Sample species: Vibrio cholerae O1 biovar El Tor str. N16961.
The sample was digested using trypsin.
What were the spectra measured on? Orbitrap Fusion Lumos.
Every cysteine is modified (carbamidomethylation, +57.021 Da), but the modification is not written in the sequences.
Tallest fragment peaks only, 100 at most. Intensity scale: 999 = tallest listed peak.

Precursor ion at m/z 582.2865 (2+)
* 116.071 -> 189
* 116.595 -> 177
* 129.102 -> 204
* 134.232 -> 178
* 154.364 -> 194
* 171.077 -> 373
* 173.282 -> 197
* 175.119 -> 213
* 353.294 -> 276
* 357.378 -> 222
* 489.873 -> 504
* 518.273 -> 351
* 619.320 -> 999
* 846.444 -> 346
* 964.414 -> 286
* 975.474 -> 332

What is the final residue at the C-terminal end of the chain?
Residue: arginine (R).

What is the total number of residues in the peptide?
10 amino acid residues.

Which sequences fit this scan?
STENITQTNR, 0.99

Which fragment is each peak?
619.320 y5, 171.077 b2-H2O, 518.273 y4, 846.444 y7, 975.474 y8, 175.119 y1

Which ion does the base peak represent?
m/z 619.320 is due to y5, that is, the last 5 residues (TQTNR), charge 1+.